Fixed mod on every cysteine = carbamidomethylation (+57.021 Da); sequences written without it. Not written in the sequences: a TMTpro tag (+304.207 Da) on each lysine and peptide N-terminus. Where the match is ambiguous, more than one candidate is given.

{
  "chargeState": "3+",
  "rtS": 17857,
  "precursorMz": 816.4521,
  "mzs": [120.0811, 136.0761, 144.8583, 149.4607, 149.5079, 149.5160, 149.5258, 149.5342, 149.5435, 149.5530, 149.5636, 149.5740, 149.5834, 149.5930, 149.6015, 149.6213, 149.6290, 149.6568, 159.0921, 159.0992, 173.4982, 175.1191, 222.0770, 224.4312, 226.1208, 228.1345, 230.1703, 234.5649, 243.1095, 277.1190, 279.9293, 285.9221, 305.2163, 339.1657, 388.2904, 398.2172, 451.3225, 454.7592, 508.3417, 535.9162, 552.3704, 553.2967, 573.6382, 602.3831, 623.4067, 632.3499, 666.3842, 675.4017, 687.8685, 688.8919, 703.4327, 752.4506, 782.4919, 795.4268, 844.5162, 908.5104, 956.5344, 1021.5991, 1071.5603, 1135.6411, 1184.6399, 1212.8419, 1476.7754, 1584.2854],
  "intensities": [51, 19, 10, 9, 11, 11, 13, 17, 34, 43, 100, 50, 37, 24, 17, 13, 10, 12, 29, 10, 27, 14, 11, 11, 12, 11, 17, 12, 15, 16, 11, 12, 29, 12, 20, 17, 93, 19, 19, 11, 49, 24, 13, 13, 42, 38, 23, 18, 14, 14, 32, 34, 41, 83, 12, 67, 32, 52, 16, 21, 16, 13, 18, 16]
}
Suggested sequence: TM[Oxidation]LELLNQLDGFEATK
Confidence: 99%
Runners-up: none
Monoisotopic mass: 2446.3275 Da | Error: +2.9 ppm | Explained intensity: 41% | Cleavages seen: 13 of 15 | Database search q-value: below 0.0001 | Protein: 26S proteasome regulatory subunit 8 (Psmc5, P62196) | Species: Mus musculus | Measured neutral mass: 2446.334 Da
Fragment assignments:
451.3225: y1
552.3704: y2
623.4067: y3
752.4506: y4
956.5344: y6
1071.5603: y7
1184.6399: y8
553.2967: b2
666.3842: b3
795.4268: b4
908.5104: b5
1021.5991: b6
1135.6411: b7
602.3831: b3-CH4SO
844.5162: b5-CH4SO
120.0811: immonium F
305.2163: cleaved tag

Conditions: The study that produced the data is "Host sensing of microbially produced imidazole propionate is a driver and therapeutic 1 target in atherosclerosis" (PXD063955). Source species: Mus musculus. Digestion was done with trypsin. Spectra from Orbitrap Fusion, fragmentation method HCD.